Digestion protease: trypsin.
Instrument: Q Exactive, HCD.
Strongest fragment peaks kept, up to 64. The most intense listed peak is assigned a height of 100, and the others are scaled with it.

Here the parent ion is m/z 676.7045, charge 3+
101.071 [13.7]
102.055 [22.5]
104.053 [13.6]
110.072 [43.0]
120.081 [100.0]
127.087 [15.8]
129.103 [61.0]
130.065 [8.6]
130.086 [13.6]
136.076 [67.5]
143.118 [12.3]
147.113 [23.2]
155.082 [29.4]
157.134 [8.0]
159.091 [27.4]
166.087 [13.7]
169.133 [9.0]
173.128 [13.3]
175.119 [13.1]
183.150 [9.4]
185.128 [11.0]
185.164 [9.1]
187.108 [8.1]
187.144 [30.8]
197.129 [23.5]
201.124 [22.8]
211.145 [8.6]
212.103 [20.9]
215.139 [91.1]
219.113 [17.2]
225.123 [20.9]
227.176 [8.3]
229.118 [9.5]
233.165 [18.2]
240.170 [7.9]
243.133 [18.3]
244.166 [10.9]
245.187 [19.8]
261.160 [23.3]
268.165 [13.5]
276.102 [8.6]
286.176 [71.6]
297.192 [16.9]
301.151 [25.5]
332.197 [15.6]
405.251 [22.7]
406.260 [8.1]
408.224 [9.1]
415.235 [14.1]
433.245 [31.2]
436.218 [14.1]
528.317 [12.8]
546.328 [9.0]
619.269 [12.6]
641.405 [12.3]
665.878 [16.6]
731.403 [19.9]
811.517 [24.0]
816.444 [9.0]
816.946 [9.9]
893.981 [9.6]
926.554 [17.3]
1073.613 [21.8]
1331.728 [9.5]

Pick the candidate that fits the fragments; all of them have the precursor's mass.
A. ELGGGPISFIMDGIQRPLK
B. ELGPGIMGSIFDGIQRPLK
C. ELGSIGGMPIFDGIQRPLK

B, ELGPGIMGSIFDGIQRPLK. In terms of matched b and y ions, the counts are 6 for A, 10 for B and 7 for C.

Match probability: 99%
Peak identities:
imm. Q	101.071
a1	102.055
imm. M	104.053
imm. F	120.081
y1-H2O	129.103
y1-NH3	130.086
y1	147.113
internal GPG	212.103
a2	215.139
b2-H2O	225.123
b2	243.133
internal LGP	268.165
internal MGS	276.102
y7++	406.260
b5-H2O	436.218
y5	641.405
y12++	665.878
y13++	731.403
y7	811.517
y15++	816.444
y15++ iso1	816.946
y8	926.554
y9	1073.613